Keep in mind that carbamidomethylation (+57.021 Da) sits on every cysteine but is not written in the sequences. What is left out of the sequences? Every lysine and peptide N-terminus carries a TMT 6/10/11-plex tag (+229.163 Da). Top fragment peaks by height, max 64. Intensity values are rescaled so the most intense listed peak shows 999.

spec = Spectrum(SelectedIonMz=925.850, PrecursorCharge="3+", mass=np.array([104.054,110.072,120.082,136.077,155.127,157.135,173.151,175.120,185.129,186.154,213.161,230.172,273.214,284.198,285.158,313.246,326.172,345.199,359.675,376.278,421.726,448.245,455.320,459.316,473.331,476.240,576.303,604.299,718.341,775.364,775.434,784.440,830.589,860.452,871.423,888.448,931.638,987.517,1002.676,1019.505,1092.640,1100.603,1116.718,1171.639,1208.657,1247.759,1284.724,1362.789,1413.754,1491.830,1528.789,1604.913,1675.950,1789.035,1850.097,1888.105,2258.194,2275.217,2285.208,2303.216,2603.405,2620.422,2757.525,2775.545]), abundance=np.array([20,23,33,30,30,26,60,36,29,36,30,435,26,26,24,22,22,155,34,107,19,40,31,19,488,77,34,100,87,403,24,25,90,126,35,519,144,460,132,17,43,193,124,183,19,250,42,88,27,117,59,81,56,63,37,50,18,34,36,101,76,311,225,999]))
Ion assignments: y1 +K = 376.278, y2 +P = 473.331, y3 +K = 830.589, y4 +T = 931.638, y5 +A = 1002.676, y6 +N = 1116.718, y7 +M = 1247.759, y8 +D = 1362.789, y9 +E = 1491.830, y10 +I = 1604.913, y11 +A = 1675.950, y12 +L = 1789.035, y13 +V = 1888.105, b1 +D = 345.199, b2 +M = 476.240, b3 +Q = 604.299, b4 +N = 718.341, b5 +G = 775.364, b6 +I = 888.448, b7 +V = 987.517, b8 +L = 1100.603, b9 +A = 1171.639, b10 +I = 1284.724, b11 +E = 1413.754, b12 +D = 1528.789, b17 = 2303.216, y2-H2O = 455.320, b6-NH3 = 871.423, b17-H2O = 2285.208, a2 = 448.245, a3 = 576.303, a6 = 860.452, a17 = 2275.217, prec = 2775.545, int. LA-CO = 157.135, int. LA = 185.129, int. IV = 213.161, int. VLA = 284.198, int. NGI = 285.158, int. TK = 459.316, imm. M = 104.054, intact tag = 230.172
Assignment: DMQNGIVLAIEDMNATKPK
Estimated probability: 99%
Modifications: only the fixed ones
Formula: C112[13C]12H210N27[15N]3O36S2
Calculated monoisotopic mass: 2774.5279 Da
Matched intensity: 84%
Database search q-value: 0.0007
Source protein: ABC-type transporter, periplasmic component: HAAT family (H16_A3630, Q0K5N4)
Precursor neutral mass: 2774.528 Da
Order not shown by the fragments: none

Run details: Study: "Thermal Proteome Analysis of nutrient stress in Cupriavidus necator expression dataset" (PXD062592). The specimen is from Cupriavidus necator H16. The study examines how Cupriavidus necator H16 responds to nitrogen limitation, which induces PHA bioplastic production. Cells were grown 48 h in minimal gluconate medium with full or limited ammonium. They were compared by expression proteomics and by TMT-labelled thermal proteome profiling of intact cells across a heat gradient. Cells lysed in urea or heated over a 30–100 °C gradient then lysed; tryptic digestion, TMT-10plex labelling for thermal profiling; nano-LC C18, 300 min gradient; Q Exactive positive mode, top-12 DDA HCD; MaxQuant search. Sample conditions: strain: H16; material: cells. Digestion was done with trypsin. Instrument for these spectra: Q Exactive. Fragments with a clear isotope pattern were recalculated as singly charged ions.